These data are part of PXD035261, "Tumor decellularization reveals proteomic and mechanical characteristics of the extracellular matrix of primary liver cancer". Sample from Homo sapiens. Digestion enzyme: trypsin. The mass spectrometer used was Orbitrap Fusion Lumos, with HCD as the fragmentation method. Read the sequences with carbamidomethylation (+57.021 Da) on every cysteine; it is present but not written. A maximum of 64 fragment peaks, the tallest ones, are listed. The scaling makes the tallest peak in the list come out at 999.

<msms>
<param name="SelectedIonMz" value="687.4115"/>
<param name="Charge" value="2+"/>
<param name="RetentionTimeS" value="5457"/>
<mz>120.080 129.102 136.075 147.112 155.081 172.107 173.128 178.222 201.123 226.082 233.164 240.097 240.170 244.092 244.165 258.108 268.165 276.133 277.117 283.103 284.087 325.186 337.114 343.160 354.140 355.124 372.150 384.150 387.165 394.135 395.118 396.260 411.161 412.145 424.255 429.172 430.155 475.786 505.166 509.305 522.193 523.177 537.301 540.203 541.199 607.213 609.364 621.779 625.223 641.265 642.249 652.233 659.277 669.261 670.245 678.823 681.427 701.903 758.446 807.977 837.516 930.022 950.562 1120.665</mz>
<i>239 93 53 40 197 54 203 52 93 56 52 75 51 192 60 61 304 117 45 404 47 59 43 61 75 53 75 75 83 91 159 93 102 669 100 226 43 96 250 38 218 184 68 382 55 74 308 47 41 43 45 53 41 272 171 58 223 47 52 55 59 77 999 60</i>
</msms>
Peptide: GVPGLP(+15.99)GVPGLLGPK
Posterior probability: 90%
Modified residues: oxidation on P6
Monoisotopic mass: 1372.8078 Da
Precursor error: +0.4 ppm
Share of listed intensity explained: 30%
Cleavages seen: 7 of 14
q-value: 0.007
Protein: Collagen alpha-1(VIII) chain (COL8A1, P27658)
Location: 468-482
Species: Homo sapiens
Order taken from the database: G1-V2, G4-L5, G7-V8, P9-G13
Matched peaks: 147.112 [y1+] | 244.165 [y2+] | 681.427 [y7+] | 837.516 [y9+] | 950.562 [y10+] | 475.786 [y10++] | 1120.665 [y12+] | 609.364 [y13++] | 424.255 [b5+] | 537.301 [b6+] | 396.260 [y4-H2O+] | 129.102 [a2+] | 509.305 [a6+] | 268.165 [internal PGL]